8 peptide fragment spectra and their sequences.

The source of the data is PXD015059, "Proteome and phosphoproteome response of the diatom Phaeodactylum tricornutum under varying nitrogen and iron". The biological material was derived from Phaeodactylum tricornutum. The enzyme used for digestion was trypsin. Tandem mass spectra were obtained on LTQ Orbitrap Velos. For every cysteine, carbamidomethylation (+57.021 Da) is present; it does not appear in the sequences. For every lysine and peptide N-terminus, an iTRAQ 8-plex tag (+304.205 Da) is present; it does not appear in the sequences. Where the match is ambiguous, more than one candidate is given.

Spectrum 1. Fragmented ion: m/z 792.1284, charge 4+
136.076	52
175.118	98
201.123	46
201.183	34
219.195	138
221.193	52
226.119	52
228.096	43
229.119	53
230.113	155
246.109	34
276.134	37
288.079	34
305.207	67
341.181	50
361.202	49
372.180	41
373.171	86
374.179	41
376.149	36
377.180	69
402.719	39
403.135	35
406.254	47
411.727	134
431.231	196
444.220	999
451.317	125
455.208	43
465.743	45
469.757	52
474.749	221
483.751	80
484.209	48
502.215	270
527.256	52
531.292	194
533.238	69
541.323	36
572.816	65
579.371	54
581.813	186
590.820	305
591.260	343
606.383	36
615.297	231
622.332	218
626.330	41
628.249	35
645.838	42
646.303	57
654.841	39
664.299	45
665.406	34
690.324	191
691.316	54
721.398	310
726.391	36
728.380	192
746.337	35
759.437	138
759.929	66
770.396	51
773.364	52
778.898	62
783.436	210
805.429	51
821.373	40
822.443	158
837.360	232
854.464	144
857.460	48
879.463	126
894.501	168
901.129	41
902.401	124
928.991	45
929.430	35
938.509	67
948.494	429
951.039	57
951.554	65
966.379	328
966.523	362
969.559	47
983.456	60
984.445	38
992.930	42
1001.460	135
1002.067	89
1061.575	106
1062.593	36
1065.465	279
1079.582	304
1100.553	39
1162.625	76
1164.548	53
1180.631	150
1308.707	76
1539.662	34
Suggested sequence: TTDVTGSITQFTADDGSVVEM[Oxidation]VM[Oxidation]PGDR - almost certain, 99%
Calculated mass: 3164.4796 Da
Precursor error: +1.5 ppm
Intensity explained: 49%
Source protein: Elongation factor Tu, chloroplastic (tufA, A0T0K6)
Species: Phaeodactylum tricornutum
Ion assignments: y4 (444.220), b7-H2O (948.494), b7 (966.523), y5 (591.260), b4 (721.398), b8 (1079.582), y9 (1065.465), y7 (837.360), b3 (622.332), y6 (690.324), b5 (822.443), int(TQ) (230.113), b9 (1180.631), b6 (879.463), y8-CH4SO (902.401), b8-H2O (1061.575), y1 (175.118), int(DVTG) (373.171), b10 (1308.707), b9-H2O (1162.625), int(TQF) (377.180), y9^2 (533.238), a7 (938.509), y10 (1164.548), int(VE) (229.119), y5-CH4SO (527.256), b1 (406.254), int(VT) (201.123), int(TGS-H2O) (228.096), y18-H2O^2 (984.445), int(QF) (276.134), int(VEM[Oxidation]) (376.149), int(TGS) (246.109), int(DDG) (288.079)

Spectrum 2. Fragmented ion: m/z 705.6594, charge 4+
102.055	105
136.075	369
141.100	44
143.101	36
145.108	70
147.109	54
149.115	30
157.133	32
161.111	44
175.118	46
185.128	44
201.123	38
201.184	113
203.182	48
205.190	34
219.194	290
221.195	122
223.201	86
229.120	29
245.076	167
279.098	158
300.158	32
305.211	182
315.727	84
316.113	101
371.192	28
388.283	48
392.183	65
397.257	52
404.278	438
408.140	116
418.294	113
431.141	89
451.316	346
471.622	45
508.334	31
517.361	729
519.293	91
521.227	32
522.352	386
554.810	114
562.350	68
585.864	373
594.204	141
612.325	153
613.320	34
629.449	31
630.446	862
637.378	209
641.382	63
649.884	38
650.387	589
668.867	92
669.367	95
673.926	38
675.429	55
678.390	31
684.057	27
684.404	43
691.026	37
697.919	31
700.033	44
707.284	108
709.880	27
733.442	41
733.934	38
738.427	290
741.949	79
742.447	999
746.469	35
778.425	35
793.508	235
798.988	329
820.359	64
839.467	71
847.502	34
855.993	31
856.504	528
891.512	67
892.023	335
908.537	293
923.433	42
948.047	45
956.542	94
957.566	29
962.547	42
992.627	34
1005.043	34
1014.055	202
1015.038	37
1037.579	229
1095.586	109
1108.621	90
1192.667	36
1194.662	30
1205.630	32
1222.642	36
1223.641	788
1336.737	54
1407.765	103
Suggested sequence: VIIYDEADLALEKTDAK - almost certain, 99%
Calculated mass: 2818.6096 Da
Precursor error: -0.4 ppm
Intensity explained: 76%
Source protein: ATP-dependent RNA helicase (PHATRDRAFT_43245, B7FR43)
Species: Phaeodactylum tricornutum
Ion assignments: y8^2 (742.447), b3 (630.446), b8 (1223.641), b2 (517.361), y6^2 (650.387), y10^2 (856.504), b1 (404.278), y2 (522.352), y5^2 (585.864), imm Y (136.075), y1 (451.316), y11^2 (892.023), y9^2 (798.988), b5 (908.537), y4 (738.427), b4 (793.508), b6 (1037.579), y3 (637.378), y13^2 (1014.055), whole tag (305.211), int(DE) (245.076), int(YD) (279.098), int(YDE) (408.140), y14^2 (1095.586), imm E (102.055), b10 (1407.765), int(DEA) (316.113), y12^2 (956.542), b7 (1108.621), int(DEAD) (431.141), int(EK) (562.350), int(IYD) (392.183), y6-H2O^2 (641.382), int(LEK) (675.429), b9 (1336.737), y7^3 (471.622), int(LA) (185.128), y8-H2O^2 (733.442), y8-NH3^2 (733.934), int(EKTD) (778.425), int(ALEK) (746.469), y13-H2O^2 (1005.043), y10-H2O^2 (847.502), b8-H2O (1205.630), int(LA-CO) (157.133), y7-H2O^2 (697.919), int(ADLA) (371.192)

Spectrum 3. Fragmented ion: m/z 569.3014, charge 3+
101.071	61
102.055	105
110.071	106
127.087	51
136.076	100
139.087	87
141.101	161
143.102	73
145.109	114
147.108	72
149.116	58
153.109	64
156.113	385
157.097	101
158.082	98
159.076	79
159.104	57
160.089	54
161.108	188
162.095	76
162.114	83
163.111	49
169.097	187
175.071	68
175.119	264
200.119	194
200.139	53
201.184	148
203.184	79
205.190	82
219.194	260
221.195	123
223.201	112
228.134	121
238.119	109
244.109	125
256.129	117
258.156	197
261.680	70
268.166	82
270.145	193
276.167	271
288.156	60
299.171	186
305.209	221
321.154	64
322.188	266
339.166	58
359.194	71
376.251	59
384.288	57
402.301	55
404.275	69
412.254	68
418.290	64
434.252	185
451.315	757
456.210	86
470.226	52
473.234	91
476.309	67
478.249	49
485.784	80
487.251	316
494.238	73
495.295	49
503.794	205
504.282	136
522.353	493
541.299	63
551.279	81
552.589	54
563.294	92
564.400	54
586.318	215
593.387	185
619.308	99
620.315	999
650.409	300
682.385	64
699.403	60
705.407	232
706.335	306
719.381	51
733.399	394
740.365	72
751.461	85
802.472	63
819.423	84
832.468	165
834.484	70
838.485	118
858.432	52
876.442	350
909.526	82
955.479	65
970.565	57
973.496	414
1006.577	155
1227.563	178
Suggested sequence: EEGIPGLSDIDTR - almost certain, 99%
Calculated mass: 1704.8837 Da
Precursor error: -0.8 ppm
Intensity explained: 33%
Source protein: Carbamoyl phosphate synthase arginine-specific large chain (PHATRDRAFT_24195, B7GEG8)
Species: Phaeodactylum tricornutum
Ion assignments: b3 (620.315), y9 (973.496), b4 (733.399), y8 (876.442), y9^2 (487.251), y6 (706.335), y2 (276.167), y1 (175.119), a4 (705.407), y2-H2O (258.156), b1 (434.252), y4 (504.282), imm E (102.055), y5 (619.308), b2 (563.294), y7 (819.423), int(GIP) (268.166), y9-H2O (955.479), int(PGLSD) (470.226), y8-H2O (858.432), y9-H2O^2 (478.249)

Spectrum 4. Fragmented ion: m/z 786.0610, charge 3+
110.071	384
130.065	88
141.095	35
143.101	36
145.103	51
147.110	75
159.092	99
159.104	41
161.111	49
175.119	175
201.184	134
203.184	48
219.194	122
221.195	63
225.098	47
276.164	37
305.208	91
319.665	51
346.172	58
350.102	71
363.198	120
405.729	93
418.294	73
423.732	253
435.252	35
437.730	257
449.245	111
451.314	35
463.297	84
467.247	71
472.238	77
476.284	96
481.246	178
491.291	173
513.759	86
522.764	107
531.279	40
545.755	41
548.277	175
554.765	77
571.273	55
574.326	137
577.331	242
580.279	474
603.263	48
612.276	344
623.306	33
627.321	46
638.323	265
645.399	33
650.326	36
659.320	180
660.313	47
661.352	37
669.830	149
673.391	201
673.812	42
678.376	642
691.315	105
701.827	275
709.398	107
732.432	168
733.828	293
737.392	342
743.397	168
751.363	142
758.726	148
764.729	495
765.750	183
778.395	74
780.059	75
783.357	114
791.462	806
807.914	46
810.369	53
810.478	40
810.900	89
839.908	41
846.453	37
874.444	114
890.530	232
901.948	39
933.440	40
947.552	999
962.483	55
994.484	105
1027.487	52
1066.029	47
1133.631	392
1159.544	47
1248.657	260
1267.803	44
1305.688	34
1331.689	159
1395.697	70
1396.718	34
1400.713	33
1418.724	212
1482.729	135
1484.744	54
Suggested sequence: WM[Oxidation]VHSM[Oxidation]DWGVLTTISTR - almost certain, 99%
Calculated mass: 2355.1658 Da
Precursor error: -2.0 ppm
Intensity explained: 62%
Source protein: CREG-like beta-barrel domain-containing protein (PTTT1_LOCUS20272, A0A8J9T292)
Species: Phaeodactylum tricornutum
Ion assignments: y9 (947.552), y7 (791.462), y6 (678.376), p-CH4SO^3 (764.729), y10 (1133.631), imm H (110.071), b7^2 (612.276), b3 (737.392), b9^2 (733.828), b2 (638.323), y11 (1248.657), b4^2 (437.730), y5 (577.331), y8 (890.530), y13-CH4SO (1418.724), b5^2 (481.246), y1 (175.119), b1 (491.291), y12-CH4SO (1331.689), b2-CH4SO (574.326), y13 (1482.729), y3 (363.198), b4 (874.444), b10^2 (783.357), a3 (709.398), imm W (159.092), y4 (476.284), a1 (463.297), b5-H2O^2 (472.238), b6^2 (554.765), p-H2O^3 (780.059), int(SM[Oxidation]D) (350.102), y12 (1395.697), y3-NH3 (346.172), b7-CH4SO (1159.544), int(HS) (225.098), b6-H2O^2 (545.755), b11^2 (839.908), y16^2 (933.440), y6-NH3 (661.352), y2 (276.164), a4 (846.453)

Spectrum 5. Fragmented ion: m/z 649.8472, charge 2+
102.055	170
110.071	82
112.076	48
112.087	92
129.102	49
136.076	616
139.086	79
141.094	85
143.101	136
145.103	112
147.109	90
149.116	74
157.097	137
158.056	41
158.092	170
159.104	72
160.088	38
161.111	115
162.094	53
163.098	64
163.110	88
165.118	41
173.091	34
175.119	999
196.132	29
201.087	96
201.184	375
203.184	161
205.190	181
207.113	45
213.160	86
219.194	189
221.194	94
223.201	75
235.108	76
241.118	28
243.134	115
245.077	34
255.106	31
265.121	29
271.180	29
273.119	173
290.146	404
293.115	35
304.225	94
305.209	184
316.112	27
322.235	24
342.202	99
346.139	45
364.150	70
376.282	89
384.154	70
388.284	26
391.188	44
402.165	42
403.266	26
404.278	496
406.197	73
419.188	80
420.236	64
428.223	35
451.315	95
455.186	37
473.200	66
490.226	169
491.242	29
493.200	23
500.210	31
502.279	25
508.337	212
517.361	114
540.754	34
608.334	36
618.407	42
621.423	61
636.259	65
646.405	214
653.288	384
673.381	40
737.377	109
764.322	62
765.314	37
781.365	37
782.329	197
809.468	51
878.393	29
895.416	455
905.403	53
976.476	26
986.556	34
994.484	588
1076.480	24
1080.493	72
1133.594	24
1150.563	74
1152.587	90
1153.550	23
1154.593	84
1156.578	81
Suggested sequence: VLEYAEDR - almost certain, 99%
Calculated mass: 1297.6821 Da
Precursor error: -1.7 ppm
Intensity explained: 52%
Source protein: Uncharacterized protein (PHATRDRAFT_54686, B7G2A6)
Species: Phaeodactylum tricornutum
Ion assignments: y1 (175.119), imm Y (136.076), b1 (404.278), y7 (895.416), y2 (290.146), y5 (653.288), b3 (646.405), y6 (782.329), y2-NH3 (273.119), imm E (102.055), y1-NH3 (158.092), y4 (490.226), int(LE) (243.134), b2 (517.361), int(AE) (201.087), imm R-NH3 (112.087), a1 (376.282), y3 (419.188), int(YA) (235.108), int(LEY) (406.197), int(EYA) (364.150), y4-NH3 (473.200), y5-NH3 (636.259), y6-H2O (764.322), b4 (809.468), int(YA-CO) (207.113), int(EYA-H2O) (346.139), y3-NH3 (402.165), a3 (618.407), int(EY) (293.115), int(AE-CO) (173.091), int(ED) (245.077), y7-NH3 (878.393), int(AED) (316.112)

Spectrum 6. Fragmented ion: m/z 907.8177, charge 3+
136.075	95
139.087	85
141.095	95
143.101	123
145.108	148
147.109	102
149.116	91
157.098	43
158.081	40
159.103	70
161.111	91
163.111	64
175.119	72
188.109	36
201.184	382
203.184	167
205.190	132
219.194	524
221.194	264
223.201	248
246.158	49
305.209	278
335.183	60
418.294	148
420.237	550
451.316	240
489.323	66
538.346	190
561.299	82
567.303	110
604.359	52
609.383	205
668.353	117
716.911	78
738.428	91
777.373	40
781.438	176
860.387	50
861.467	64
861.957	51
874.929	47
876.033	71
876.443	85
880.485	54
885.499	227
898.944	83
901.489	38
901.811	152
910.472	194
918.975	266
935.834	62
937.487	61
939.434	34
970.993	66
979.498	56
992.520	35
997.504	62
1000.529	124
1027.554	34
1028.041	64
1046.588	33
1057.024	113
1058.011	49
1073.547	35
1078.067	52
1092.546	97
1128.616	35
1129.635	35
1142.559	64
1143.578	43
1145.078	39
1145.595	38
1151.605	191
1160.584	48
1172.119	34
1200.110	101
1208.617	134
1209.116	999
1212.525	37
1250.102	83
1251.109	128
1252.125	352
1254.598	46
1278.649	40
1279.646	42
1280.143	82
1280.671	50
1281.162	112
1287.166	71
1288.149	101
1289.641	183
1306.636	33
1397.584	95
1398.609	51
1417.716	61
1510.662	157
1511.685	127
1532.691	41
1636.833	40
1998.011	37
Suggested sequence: DFTLESYEKDFEASK - almost certain, 99%
Calculated mass: 2720.4313 Da
Precursor error: -0.0 ppm
Intensity explained: 36%
Source protein: 2-oxoglutarate dehydrogenase, mitochondrial (PTTT1_LOCUS17809, A0A8J9X2L8)
Species: Phaeodactylum tricornutum
Ion assignments: b1 (420.237), whole tag (305.209), b10^2 (918.975), y1 (451.316), y5 (885.499), y3 (609.383), b5 (910.472), y14^2 (1151.605), y2 (538.346), b8 (1289.641), b4 (781.438), p-H2O^3 (901.811), y6 (1000.529), b3 (668.353), b12^2 (1057.024), b2 (567.303), b13^2 (1092.546), imm Y (136.075), y4 (738.428), y7^2 (716.911), y11^2 (970.993), b7-H2O (1142.559), b9^2 (861.467), b6 (997.504), b6-H2O (979.498), y13^2 (1078.067), b7 (1160.584), b11^2 (992.520), y12^2 (1027.554)

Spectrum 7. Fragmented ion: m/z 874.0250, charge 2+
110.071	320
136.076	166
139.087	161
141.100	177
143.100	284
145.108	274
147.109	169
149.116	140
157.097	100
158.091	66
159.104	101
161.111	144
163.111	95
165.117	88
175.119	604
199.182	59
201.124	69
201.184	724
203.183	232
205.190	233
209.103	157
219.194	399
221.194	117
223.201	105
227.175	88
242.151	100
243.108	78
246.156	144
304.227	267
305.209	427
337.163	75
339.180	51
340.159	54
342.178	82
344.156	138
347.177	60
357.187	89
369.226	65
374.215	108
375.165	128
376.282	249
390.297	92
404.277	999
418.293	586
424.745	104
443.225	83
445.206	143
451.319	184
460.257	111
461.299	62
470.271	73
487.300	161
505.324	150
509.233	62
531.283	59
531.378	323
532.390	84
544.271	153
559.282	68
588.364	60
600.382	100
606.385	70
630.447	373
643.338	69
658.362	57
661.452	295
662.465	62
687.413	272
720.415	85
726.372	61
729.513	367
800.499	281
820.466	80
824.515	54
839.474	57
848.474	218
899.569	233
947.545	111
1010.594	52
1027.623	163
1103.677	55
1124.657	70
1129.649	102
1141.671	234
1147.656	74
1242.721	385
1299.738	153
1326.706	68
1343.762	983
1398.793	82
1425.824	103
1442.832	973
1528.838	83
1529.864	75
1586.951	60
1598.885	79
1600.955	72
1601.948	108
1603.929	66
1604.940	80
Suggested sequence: VTTNQVLSILQAR - almost certain, 99%
Calculated mass: 1746.0306 Da
Precursor error: +2.8 ppm
Intensity explained: 37%
Source protein: Urease accessory protein UreD (PTTT1_LOCUS42006, A0A8J9T3F5)
Species: Phaeodactylum tricornutum
Ion assignments: b1 (404.277), y12 (1343.762), y1 (175.119), y11 (1242.721), y7 (800.499), y6 (687.413), a1 (376.282), y10 (1141.671), y8 (899.569), b5 (848.474), y9 (1027.623), y4 (487.300), b2 (505.324), y2 (246.156), int(TTNQ) (445.206), int(TNQ) (344.156), b6 (947.545), y3 (374.215), b8-H2O (1129.649), y5 (600.382), y3-NH3 (357.187), b4 (720.415), int(TNQV) (443.225), int(NQV) (342.178), b8 (1147.656), y4-NH3 (470.271), b3 (606.385), y10-NH3 (1124.657), y1-NH3 (158.091), b3-H2O (588.364), y9-NH3 (1010.594)

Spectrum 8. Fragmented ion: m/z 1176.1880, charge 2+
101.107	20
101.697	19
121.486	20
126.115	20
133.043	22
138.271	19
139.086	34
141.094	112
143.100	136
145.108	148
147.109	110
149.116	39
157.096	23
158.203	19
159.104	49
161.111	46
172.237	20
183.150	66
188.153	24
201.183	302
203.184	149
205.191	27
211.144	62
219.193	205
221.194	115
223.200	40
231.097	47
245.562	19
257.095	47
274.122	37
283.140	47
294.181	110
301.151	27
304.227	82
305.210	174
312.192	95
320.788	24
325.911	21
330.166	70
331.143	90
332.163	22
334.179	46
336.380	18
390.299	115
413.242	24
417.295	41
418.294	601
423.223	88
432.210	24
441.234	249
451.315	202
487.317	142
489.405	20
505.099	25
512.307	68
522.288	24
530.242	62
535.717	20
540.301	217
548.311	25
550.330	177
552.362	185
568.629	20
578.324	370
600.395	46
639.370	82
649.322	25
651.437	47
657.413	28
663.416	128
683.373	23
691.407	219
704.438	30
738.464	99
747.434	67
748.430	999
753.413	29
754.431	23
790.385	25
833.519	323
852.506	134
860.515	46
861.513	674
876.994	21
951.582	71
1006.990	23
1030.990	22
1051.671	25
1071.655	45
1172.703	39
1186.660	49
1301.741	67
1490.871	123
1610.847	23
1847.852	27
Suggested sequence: LCLGIPLTEVVNSVTK - almost certain, 99%
Calculated mass: 2350.3755 Da
Precursor error: -6.0 ppm
Intensity explained: 66%
Source protein: Carbamoyl phosphate synthase arginine-specific large chain (PHATRDRAFT_24195, B7GEG8)
Species: Phaeodactylum tricornutum
Ion assignments: b4 (748.430), b5 (861.513), b1 (418.294), b2 (578.324), a5 (833.519), int(PLTE) (441.234), b3 (691.407), int(PLTEV) (540.301), y1 (451.315), y2 (552.362), a2 (550.330), whole tag (305.210), y5 (852.506), a3 (663.416), y11 (1490.871), a1 (390.299), int(PLT-H2O) (294.181), y4 (738.464), int(PLT) (312.192), int(CLG) (331.143), int(PLTEVV) (639.370), y6 (951.582), int(TEV) (330.166), b9 (1301.741), int(IP-CO) (183.150), int(IP) (211.144), int(VNS-H2O) (283.140), y3 (651.437), int(TE) (231.097), b7 (1071.655), b8 (1172.703), int(CL) (274.122), int(VNS) (301.151), imm C(cam) (133.043)